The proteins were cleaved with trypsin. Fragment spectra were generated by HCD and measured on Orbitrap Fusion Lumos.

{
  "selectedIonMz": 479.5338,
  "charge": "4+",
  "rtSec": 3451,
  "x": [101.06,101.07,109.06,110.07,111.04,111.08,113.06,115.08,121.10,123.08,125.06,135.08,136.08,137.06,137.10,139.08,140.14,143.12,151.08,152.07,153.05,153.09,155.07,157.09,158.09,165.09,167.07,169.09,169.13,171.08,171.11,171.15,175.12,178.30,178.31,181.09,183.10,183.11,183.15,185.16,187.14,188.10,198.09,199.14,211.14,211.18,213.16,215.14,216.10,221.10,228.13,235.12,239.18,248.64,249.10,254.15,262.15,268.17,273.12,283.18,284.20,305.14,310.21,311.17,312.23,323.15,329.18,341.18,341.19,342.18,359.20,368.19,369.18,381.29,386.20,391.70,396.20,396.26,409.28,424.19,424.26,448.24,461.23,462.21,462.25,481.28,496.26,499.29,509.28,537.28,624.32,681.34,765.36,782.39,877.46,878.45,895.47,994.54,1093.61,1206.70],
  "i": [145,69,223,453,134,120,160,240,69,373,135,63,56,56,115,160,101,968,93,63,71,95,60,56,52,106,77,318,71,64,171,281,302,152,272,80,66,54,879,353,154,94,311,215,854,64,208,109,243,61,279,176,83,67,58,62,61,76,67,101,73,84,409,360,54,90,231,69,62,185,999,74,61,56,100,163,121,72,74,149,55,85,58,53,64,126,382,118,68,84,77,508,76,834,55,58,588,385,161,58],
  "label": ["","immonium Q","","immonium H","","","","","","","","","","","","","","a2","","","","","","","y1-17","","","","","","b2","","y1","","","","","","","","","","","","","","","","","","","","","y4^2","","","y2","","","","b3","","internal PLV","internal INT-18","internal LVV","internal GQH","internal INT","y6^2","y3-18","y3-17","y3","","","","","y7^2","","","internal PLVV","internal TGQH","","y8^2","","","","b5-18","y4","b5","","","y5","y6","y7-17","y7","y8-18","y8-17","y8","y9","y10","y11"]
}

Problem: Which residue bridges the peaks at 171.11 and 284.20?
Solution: Gap 113.09: leucine or isoleucine (L/I), residue mass 113.08.

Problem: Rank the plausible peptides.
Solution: GIINTIPLVVLTGQHPSR, 0.99

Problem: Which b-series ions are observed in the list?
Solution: b2, b3 and b5.

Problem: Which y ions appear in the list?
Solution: y1, y2, y3, y4, y5, y6, y7, y8, y9, y10 and y11.

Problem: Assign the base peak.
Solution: The signal at m/z 359.20 corresponds to y3, namely the last 3 residues (PSR), charge 1+.

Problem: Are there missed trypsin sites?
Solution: No missed cleavages.